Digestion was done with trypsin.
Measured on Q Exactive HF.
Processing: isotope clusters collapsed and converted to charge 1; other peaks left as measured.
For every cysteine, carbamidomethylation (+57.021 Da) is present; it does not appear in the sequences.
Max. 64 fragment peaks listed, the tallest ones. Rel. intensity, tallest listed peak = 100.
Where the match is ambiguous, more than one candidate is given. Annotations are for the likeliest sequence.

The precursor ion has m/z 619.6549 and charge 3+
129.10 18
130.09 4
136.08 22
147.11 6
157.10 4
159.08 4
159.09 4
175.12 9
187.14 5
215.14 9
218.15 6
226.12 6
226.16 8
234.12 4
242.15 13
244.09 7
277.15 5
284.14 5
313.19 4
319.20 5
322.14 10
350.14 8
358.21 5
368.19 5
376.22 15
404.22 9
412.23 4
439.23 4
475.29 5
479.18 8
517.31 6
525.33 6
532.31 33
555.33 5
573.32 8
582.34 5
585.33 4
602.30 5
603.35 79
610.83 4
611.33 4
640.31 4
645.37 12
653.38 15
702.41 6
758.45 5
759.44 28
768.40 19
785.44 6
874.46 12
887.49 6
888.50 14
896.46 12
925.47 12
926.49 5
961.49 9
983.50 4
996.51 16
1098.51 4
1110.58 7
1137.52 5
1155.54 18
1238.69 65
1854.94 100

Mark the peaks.
y_1 +K (147.11), y_2 +A (218.15), y_3 +T (319.20), y_4 +G (376.22), y_5 +V (475.29), y_6 +G (532.31), y_7 +A (603.35), y_8 +V (702.41), y_9 +G (759.44), y_10 +D (874.46), y_11 +S (961.49), b_2 +KP (226.16), b_3 +W (412.23), b_5 +LG (582.34), b_6 +A (653.38), b_7 +D (768.40), b_8 +Q (896.46), b_9 +S (983.50), b_10 +D (1098.51), b_11 +G (1155.54), y_1-H2O (129.10), y_1-NH3 (130.09), y_4-H2O (358.21), y_7-H2O (585.33), b_11-H2O (1137.52), internal-GV (157.10), internal-GT (159.08), internal-LGA (242.15), internal-DQ (244.09), internal-PW (284.14), internal-PWLGAD (640.31), imm. W (159.09)

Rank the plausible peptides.
KPWLGADQSDGVAGVGTAK [very high]

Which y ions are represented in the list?
y1, y2, y3, y4, y5, y6, y7, y8, y9, y10 and y11.

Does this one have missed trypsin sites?
It has none.

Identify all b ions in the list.
b2, b3, b5, b6, b7, b8, b9, b10 and b11.